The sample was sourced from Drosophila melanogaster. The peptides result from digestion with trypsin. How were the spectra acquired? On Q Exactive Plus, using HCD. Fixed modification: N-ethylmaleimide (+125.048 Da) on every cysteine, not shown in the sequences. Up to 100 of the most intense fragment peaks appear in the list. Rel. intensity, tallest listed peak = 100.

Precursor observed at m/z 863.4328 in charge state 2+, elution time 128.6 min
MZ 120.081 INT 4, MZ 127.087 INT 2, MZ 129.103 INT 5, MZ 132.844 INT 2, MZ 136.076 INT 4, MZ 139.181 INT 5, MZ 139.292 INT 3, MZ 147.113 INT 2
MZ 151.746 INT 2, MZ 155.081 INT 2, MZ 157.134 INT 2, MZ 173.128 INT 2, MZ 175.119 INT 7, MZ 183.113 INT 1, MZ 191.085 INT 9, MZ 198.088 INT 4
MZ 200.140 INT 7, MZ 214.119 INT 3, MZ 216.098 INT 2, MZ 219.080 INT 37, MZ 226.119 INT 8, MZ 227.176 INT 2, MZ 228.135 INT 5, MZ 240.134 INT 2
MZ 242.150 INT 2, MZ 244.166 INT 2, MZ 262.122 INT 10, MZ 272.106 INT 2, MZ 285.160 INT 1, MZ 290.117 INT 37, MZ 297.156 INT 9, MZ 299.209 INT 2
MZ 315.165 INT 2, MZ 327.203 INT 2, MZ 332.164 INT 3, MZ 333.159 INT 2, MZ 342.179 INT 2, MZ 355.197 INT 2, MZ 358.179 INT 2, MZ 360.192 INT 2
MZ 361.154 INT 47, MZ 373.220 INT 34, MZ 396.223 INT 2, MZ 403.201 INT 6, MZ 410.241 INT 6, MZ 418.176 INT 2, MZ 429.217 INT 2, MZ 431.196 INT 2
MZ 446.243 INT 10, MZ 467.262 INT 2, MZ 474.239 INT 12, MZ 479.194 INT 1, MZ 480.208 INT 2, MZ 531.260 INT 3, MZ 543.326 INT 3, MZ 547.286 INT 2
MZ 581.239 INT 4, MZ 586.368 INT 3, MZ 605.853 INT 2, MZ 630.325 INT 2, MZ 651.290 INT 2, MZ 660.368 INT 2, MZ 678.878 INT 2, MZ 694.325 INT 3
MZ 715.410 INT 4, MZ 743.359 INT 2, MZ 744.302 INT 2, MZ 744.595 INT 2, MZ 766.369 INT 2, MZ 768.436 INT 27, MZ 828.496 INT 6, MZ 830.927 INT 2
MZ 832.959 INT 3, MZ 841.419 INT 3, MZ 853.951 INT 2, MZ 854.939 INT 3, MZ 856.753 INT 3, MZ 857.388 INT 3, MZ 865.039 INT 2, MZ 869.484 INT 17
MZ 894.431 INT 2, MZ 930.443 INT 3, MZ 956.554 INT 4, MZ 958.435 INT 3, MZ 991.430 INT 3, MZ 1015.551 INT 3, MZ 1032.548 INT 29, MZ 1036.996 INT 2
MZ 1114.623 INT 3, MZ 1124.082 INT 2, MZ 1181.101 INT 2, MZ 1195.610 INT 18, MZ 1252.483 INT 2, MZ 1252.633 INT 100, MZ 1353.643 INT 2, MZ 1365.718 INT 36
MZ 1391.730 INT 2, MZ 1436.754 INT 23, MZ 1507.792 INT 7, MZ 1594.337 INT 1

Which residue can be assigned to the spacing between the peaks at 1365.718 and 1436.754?
They sit 71.036 apart, and that matches alanine (A) (residue mass 71.037).

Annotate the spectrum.
175.119 (y1 +R); 373.220 (y3 +PT); 543.326 (y5 +GI); 768.436 (y7 +PQ); 869.484 (y8 +T); 1032.548 (y9 +Y); 1195.610 (y10 +Y); 1252.633 (y11 +G); 1365.718 (y12 +I); 1436.754 (y13 +A); 1507.792 (y14 +A); 219.080 (b2 +M(+15.99)A); 290.117 (b3 +A); 361.154 (b4 +A); 474.239 (b5 +I); 531.260 (b6 +G); 694.325 (b7 +Y); 857.388 (b8 +Y); 958.435 (b9 +T); 1353.643 (b13); 155.081 (b2-64); 226.119 (b3-64); 272.106 (b3-18); 297.156 (b4-64); 410.241 (b5-64); 467.262 (b6-64); 630.325 (b7-64); 894.431 (b9-64); 191.085 (a2); 262.122 (a3); 333.159 (a4); 446.243 (a5); 930.443 (a9); 214.119 (internal AAA); 242.150 (internal AIG); 327.203 (internal AAAI); 396.223 (internal PQGI); 136.076 (immonium Y)

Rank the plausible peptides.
{"M(+15.99)AAAIGYYTPQGIPTR": "99%"}
Probable co-eluting peptide: NINYSQHQLVSNSFQIESVRPK [z=3] - 147.113 (y1); 228.135 (b2); 244.166 (y2); 342.179 (b3); 586.368 (y5); 715.410 (y6); 828.496 (y7); 956.554 (y8); 1391.730 (y12)